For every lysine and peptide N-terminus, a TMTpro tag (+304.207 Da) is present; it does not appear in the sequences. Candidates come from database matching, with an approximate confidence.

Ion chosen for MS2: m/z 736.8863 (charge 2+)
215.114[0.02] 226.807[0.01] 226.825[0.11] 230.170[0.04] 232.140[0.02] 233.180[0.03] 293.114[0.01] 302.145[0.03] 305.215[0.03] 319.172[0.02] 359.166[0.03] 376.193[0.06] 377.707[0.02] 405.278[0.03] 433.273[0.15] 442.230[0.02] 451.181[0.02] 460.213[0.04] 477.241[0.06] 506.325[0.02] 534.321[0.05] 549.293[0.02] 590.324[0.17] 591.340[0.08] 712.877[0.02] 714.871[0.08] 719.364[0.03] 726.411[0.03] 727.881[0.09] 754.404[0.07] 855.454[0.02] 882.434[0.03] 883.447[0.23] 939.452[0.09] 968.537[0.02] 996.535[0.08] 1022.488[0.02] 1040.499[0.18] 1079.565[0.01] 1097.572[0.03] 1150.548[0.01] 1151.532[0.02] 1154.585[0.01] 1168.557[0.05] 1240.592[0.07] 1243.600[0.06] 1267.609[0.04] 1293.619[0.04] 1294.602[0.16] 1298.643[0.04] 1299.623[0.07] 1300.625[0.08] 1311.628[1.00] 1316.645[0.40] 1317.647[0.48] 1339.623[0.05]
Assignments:
232.140,y2 +GR
319.172,y3 +S
376.193,y4 +G
477.241,y5 +T
590.324,y6 +I
719.364,y7 +E
882.434,y8 +Y
939.452,y9 +G
1040.499,y10 +T
433.273,b1 +Q
534.321,b2 +T
591.340,b3 +G
754.404,b4 +Y
883.447,b5 +E
996.535,b6 +I
1097.572,b7 +T
1298.643,b10 +GSG
215.114,y2-17
302.145,y3-17
359.166,y4-17
460.213,y5-17
1022.488,y10-18
1079.565,b7-18
405.278,a1
506.325,a2
726.411,a4
855.454,a5
968.537,a6
727.881,parent-18^2
451.181,int. TGYE
305.215,tag ion
Best candidate: QTGYEITGSGR
Estimated confidence: almost certain
Mods: only the fixed ones
Formula: C56[13C]7H102N16[15N]2O22
Monoisotopic mass: 1471.7592 Da
Protein's organism: Bdellovibrio bacteriovorus
Observed mass: 1471.758 Da

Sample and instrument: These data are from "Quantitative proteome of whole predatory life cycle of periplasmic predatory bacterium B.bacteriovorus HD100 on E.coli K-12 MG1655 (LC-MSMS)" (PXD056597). Sampled organism(s): Bdellovibrio bacteriovorus HD100. Sample conditions: strain: HD100 and K-12 MG1655; material: cell pellet; genotype: wild type; medium: Ca/HEPES buffer. The proteins had been digested by trypsin. Instrument | Orbitrap Fusion Lumos.